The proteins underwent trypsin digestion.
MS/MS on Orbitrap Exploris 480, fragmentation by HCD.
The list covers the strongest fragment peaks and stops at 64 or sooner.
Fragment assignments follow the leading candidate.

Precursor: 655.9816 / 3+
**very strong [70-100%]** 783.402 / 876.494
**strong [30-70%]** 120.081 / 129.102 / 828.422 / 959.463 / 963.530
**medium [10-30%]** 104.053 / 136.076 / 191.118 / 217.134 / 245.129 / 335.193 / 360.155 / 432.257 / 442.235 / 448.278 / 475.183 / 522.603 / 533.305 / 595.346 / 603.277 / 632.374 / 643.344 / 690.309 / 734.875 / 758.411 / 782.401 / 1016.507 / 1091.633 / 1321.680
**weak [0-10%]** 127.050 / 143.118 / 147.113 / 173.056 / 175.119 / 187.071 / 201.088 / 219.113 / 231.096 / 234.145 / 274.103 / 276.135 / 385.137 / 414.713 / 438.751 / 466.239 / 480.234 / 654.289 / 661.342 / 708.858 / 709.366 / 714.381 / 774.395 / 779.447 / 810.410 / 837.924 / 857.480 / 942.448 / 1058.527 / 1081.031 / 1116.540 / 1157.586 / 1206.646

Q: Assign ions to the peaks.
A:
- 147.113: y1+ +K
- 234.145: y2+ +S
- 335.193: y3+ +T
- 448.278: y4+ +I
- 595.346: y5+ +F
- 758.411: y6+ +Y
- 857.480: y7+ +V
- 1157.586: y10+ +GDQ
- 643.344: y11++ +K
- 708.858: y12++ +M
- 782.401: y13++ +F
- 173.056: b2+ +GD
- 274.103: b3+ +T
- 129.102: y1-H2O+
- 385.137: b4-H2O+
- 104.053: imm M
- 120.081: imm F
- 136.076: imm Y
- 709.366: y12++ iso1

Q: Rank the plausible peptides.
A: GDTEFMKGDQVYFITSK
Probability correct: 99%
Competing matches: n/a
Likely also present: ADITANKNMVPFDDKSPFVTSGIR, charge 4, m/z 656.59; its peaks: y1+ 175.119, b2+ 187.071, y4+ 432.257, y5+ 533.305, y6+ 632.374, b7+ 714.381, y7+ 779.447, b8+ 828.422, y8+ 876.494, b9+ 959.463, y9+ 963.530, b10+ 1058.527, y11+ 1206.646, y12+ 1321.680